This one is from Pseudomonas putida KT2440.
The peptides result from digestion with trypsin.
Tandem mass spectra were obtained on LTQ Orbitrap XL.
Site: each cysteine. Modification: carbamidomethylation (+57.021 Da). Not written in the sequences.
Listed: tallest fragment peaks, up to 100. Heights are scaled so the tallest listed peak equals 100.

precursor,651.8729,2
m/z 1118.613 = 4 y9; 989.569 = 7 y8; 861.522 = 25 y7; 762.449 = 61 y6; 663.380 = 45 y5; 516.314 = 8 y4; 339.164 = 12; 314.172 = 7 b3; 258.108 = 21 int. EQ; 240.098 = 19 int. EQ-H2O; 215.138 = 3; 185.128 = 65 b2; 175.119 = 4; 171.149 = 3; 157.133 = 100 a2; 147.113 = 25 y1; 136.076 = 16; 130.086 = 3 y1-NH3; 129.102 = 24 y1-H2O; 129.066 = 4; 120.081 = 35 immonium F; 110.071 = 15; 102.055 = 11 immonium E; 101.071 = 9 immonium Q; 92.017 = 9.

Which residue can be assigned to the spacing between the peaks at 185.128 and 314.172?
The distance between the peaks is 129.044, which fits the residue mass of glutamate (E), 129.043.

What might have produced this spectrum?
AIEQVVFQQIK (very high)

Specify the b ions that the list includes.
b2 and b3.

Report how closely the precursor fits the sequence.
Computed m/z 651.8744, giving -2.4 ppm error.

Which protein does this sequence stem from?
Uncharacterized protein (PP_5487, A0A140FW41), residues 56 to 66.

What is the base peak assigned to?
For m/z 157.133, the assignment is a2: the first 2 residues (AI), charge 1+, minus CO.